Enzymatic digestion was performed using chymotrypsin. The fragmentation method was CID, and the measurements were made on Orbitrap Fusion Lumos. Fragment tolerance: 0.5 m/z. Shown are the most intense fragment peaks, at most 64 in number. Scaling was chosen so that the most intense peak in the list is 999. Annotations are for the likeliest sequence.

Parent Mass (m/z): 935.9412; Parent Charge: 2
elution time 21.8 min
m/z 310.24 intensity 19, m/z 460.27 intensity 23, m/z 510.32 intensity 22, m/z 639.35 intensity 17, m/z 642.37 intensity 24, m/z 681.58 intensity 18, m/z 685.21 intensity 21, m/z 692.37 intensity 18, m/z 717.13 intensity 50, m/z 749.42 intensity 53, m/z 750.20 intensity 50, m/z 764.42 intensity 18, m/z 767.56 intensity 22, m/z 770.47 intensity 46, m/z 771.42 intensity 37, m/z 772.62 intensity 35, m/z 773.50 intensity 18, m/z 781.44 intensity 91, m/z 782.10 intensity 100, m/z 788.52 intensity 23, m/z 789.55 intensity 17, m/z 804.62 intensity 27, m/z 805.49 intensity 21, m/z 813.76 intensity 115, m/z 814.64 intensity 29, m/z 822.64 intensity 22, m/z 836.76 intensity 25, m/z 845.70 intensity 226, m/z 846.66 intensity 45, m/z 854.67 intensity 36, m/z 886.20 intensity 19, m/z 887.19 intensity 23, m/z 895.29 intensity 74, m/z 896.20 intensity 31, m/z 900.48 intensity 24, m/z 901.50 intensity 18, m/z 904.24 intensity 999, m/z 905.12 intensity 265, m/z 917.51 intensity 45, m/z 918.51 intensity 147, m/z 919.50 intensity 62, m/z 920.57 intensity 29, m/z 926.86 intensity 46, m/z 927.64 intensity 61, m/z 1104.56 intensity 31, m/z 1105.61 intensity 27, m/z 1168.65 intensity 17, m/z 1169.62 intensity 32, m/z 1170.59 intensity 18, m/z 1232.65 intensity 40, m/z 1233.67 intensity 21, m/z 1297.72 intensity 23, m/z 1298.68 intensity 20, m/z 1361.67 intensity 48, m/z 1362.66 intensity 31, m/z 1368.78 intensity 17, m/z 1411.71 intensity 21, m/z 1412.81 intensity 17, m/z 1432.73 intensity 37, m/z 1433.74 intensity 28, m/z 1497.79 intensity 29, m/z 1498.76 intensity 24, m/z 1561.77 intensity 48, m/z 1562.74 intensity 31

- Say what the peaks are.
  310.24 y2
460.27 b4
510.32 y4
639.35 y5
685.21 b6-NH3
749.42 y6-H2O
781.44 b13²⁺
845.70 b14²⁺
1104.56 b9
1105.61 b9 isotope
1169.62 y9
1170.59 y9 isotope
1232.65 b10
1233.67 b10 isotope
1361.67 b11
1362.66 b11 isotope
1411.71 y11
1412.81 y11 isotope
1432.73 b12
1433.74 b12 isotope
1561.77 b13
1562.74 b13 isotope

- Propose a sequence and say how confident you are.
  SKEDIERM[Oxidation]VQEAEKY
Probability correct: 0.99
Could also be: -

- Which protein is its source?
  Heat shock cognate 71 kDa protein (HSPA8, P11142), residues 511 to 525.

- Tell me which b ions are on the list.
  b4, b9, b10, b11, b12, b13 and b14.

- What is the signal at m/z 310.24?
  m/z 310.24 = y2; the last 2 residues (KY), charge 1+.